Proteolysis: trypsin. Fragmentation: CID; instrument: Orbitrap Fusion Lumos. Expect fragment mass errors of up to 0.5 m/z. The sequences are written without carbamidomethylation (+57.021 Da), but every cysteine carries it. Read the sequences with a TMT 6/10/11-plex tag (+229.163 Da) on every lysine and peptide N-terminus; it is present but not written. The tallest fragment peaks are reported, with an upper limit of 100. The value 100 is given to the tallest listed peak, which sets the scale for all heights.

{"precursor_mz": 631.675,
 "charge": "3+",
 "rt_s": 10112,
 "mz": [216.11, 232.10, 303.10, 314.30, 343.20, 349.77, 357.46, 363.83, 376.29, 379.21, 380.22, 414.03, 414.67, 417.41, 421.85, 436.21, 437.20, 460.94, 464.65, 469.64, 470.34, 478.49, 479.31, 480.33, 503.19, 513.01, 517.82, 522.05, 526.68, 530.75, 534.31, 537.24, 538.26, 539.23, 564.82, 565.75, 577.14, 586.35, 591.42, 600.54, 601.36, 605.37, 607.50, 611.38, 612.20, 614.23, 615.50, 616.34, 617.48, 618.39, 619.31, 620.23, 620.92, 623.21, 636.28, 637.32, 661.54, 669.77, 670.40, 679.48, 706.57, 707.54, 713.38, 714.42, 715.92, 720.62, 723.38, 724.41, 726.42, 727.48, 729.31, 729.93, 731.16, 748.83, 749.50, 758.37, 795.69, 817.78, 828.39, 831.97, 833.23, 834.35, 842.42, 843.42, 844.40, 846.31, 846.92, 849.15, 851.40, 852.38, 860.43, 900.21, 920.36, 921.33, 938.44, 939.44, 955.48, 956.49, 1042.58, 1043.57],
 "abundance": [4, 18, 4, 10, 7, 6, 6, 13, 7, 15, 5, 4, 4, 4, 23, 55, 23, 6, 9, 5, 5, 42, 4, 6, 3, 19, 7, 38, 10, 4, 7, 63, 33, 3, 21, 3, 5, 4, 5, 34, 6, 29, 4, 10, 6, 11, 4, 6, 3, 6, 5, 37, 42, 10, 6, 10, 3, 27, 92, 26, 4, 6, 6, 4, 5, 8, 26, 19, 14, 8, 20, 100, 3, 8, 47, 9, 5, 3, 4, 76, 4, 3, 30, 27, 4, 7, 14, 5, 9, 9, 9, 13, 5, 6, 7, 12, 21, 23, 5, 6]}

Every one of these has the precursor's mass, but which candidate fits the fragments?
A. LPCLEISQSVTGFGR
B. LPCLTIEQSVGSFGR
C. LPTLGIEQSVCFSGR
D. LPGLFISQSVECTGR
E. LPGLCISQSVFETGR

It is A, LPCLEISQSVTGFGR. For the b and y ions, the match counts are 17 for A, 6 for B, 6 for C, 3 for D and 4 for E.

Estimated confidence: very strong, 99%
Ions assigned:
y5 537.24
y4 436.21
b6++ 478.49
b7++ 522.05
b9-H2O++ 620.23
b5 842.42
y7 723.38
b5++ 421.85
b6 955.48
b11++ 729.31
b7-H2O++ 513.01
y2 232.10
y3 379.21
y10++ 526.68
y8 851.40
b12++ 758.37
b14++ 860.43
y9 938.44
b1 343.20
y6 636.28
b4 713.38
b7 1042.58
y3 iso1 380.22